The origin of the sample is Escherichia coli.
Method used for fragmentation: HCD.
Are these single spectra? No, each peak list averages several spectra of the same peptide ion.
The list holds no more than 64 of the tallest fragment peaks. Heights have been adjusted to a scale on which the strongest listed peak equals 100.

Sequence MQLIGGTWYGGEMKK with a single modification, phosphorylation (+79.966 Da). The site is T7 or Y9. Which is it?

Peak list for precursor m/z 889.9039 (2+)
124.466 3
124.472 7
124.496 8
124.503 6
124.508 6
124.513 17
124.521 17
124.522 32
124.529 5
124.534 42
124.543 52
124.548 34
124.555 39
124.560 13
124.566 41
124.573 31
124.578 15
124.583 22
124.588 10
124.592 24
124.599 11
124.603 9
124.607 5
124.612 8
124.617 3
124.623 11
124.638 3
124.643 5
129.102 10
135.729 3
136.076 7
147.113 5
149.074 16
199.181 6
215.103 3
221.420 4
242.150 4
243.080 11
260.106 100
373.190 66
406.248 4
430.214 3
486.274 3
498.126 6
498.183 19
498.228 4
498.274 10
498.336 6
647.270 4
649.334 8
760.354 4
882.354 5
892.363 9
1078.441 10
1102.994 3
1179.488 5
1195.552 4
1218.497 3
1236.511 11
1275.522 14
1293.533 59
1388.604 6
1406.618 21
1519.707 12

The answer is Y9, corresponding to MQLIGGTWY(+79.97)GGEMKK. Localization to Y9 is in line with y7 at 892.363 and y8 at 1078.441; localization to T7 is not.

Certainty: 0.99
Matched peaks: 260.106 b2 | 373.190 b3 | 1293.533 y11 | 1406.618 y12 | 1275.522 y11-H2O | 1519.707 y13 | 1236.511 y10 | 243.080 b2-NH3 | 129.102 y1-H2O | 1078.441 y8 | 892.363 y7 | 649.334 y6 | 136.076 imm. Y | 1388.604 y12-H2O | 147.113 y1 | 1179.488 y9 | 406.248 y3 | 760.354 y13 2+ | 647.270 y11 2+ | 486.274 b4 | 1218.497 y10-H2O